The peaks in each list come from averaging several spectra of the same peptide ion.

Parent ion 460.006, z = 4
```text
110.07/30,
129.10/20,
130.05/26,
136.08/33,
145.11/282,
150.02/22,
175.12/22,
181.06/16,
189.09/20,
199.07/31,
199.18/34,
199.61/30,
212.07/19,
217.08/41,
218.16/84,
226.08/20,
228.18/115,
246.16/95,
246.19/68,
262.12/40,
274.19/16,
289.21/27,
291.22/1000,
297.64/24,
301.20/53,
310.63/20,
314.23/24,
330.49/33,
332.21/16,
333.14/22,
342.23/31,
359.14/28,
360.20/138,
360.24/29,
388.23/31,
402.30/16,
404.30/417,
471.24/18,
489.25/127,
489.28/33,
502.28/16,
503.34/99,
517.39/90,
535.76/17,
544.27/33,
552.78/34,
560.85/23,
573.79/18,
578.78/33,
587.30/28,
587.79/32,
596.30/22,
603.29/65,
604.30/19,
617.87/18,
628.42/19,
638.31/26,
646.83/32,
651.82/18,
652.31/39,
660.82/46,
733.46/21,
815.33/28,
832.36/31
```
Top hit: [iTRAQ4plex]-TNENNDK[iTRAQ4plex]SELIK[iTRAQ4plex]
Chance of being right: 99%
Share of listed intensity explained: 78%
Matched peaks: y(1) at 291.22, y(2) at 404.30, y(3) at 517.39, y(5) at 733.46, y(6)^2 at 503.34, y(7)^2 at 560.85, y(8)^2 at 617.87, b(1) at 246.16, b(2) at 360.20, b(3) at 489.25, b(4) at 603.29, b(6) at 832.36, b(7)^2 at 552.78, b(8)^2 at 596.30, b(9)^2 at 660.82, y(1)-NH3 at 274.19, y(4)-H2O at 628.42, b(3)-H2O at 471.24, b(6)-NH3 at 815.33, b(7)-NH3^2 at 544.27, b(8)-H2O^2 at 587.30, b(8)-NH3^2 at 587.79, b(9)-H2O^2 at 651.82, b(9)-NH3^2 at 652.31, a(1) at 218.16, a(2) at 332.21, internal-SE-CO at 189.09, internal-SE-H2O at 199.07, internal-SE at 217.08, internal-K[iTRAQ4plex]S-H2O at 342.23, internal-K[iTRAQ4plex]S at 360.24, internal-DK[iTRAQ4plex] at 388.23, internal-K[iTRAQ4plex]SE at 489.28, internal-NDK[iTRAQ4plex] at 502.28, tag ion at 145.11, b(4) iso1 at 604.30

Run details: The origin of the sample is Plasmodium falciparum. Fragmented by HCD.